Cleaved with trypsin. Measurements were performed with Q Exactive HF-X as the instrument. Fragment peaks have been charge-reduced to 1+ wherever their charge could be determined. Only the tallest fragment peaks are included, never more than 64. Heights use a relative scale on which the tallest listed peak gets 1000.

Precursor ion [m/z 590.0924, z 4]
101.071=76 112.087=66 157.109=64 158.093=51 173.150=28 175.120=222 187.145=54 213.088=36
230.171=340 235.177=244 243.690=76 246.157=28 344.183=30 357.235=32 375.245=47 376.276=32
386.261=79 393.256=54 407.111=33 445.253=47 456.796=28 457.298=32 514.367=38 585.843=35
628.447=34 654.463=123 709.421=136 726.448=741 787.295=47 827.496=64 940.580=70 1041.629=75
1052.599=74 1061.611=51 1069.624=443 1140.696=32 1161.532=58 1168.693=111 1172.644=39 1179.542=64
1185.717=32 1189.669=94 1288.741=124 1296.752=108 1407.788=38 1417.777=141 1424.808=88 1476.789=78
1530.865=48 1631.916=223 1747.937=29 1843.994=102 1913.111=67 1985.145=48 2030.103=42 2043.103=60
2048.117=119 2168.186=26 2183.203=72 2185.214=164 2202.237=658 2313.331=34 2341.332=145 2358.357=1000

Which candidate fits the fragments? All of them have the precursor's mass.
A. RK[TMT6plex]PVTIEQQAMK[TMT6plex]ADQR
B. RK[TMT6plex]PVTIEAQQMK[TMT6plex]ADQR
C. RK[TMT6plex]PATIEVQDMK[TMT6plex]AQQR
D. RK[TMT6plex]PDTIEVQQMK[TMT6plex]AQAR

Which one? D, RK[TMT6plex]PDTIEVQQMK[TMT6plex]AQAR.

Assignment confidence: 99%
Peak assignments: immonium Q at 101.071, immonium R-NH3 at 112.087, y1-H2O+ at 157.109, y1-NH3+ at 158.093, y1+ at 175.120, internal PD at 213.088, cleaved tag at 230.171, y2+ at 246.157, internal TIE at 344.183, y4+ at 445.253, b2+ at 514.367, precursor-NH3++++ at 585.843, b4-NH3+ at 709.421, b4+ at 726.448, b5+ at 827.496, b6+ at 940.580, a7+ at 1041.629, b7-NH3+ at 1052.599, y7+ at 1061.611, b7+ at 1069.624, a8+ at 1140.696, b8+ at 1168.693, y8-NH3+ at 1172.644, y8+ at 1189.669, y9+ at 1288.741, b9+ at 1296.752, b10-NH3+ at 1407.788, y10+ at 1417.777, b10+ at 1424.808, y11+ at 1530.865, y12+ at 1631.916, y14+ at 1843.994, b12+ at 1913.111